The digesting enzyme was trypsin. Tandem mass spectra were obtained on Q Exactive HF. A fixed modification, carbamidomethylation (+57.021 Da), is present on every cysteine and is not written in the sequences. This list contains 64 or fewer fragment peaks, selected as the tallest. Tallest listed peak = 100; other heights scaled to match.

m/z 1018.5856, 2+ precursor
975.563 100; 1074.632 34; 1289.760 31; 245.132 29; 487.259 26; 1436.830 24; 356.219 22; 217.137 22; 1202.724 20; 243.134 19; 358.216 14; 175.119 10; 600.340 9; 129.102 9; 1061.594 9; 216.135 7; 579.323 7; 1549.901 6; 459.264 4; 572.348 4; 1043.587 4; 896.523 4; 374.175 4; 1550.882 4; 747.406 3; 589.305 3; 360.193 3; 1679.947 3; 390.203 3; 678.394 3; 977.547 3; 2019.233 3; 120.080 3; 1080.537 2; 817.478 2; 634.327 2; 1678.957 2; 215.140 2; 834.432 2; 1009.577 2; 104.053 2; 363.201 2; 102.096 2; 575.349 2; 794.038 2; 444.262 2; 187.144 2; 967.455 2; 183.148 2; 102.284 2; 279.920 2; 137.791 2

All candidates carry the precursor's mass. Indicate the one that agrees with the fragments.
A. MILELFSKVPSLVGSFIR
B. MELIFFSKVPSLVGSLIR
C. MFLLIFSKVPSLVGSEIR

A, sequence MILELFSKVPSLVGSFIR. Per candidate, the matched b and y ions number 18 for A, 5 for B and 1 for C.

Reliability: high
Fragment matches:
m/z 175.119: y1
m/z 579.323: y5
m/z 678.394: y6
m/z 975.563: y9
m/z 1074.632: y10
m/z 1202.724: y11
m/z 1289.760: y12
m/z 1436.830: y13
m/z 1549.901: y14
m/z 1678.957: y15
m/z 896.523: y16++
m/z 245.132: b2
m/z 358.216: b3
m/z 487.259: b4
m/z 600.340: b5
m/z 747.406: b6
m/z 834.432: b7
m/z 1061.594: b9
m/z 1043.587: b9-H2O
m/z 217.137: a2
m/z 459.264: a4
m/z 572.348: a5
m/z 1009.577: precursor-H2O++
m/z 215.140: int. LE-CO
m/z 216.135: int. SK
m/z 243.134: int. LE
m/z 356.219: int. ILE
m/z 363.201: int. FSK
m/z 390.203: int. ELF
m/z 104.053: immonium M
m/z 120.080: immonium F
m/z 1679.947: y15 isotope